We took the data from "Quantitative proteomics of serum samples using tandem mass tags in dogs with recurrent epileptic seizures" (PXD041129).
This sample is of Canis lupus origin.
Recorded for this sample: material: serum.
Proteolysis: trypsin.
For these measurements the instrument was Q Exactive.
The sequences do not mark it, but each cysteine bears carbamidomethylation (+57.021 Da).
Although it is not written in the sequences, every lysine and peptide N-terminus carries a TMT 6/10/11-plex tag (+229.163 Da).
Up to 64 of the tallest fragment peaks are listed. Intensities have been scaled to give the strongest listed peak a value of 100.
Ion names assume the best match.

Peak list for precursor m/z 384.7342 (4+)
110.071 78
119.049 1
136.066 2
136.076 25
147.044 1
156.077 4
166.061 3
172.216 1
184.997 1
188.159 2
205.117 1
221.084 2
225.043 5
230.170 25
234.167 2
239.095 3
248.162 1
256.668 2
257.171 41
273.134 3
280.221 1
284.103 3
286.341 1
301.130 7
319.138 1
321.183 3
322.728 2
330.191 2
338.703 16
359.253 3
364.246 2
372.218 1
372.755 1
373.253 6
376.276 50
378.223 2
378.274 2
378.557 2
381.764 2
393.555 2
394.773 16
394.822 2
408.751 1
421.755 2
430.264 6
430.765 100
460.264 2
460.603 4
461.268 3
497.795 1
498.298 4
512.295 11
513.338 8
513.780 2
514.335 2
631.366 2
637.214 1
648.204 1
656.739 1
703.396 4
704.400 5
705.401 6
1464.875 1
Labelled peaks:
| m/z | ion |
|---|---|
| 376.28 | y1 |
| 513.34 | y2 |
| 257.17 | y2²⁺ |
| 338.70 | y3²⁺ |
| 322.73 | b2²⁺ |
| 373.25 | b3²⁺ |
| 430.77 | b4²⁺ |
| 512.30 | b5²⁺ |
| 330.19 | y3-NH3²⁺ |
| 364.25 | b3-H2O²⁺ |
| 273.13 | int YH-CO |
| 301.13 | int YH |
| 110.07 | immonium H |
| 136.08 | immonium Y |
| 230.17 | intact tag |
Top hit: KGTDYHK (near certain, 98%)
Molecular formula: C61[13C]12H117N14[15N]3O18 | Calculated monoisotopic mass: 1534.9076 Da | Explained intensity: 75% | Bonds covered: 5 of 6 | Residues whose order the peaks leave open: K1-G2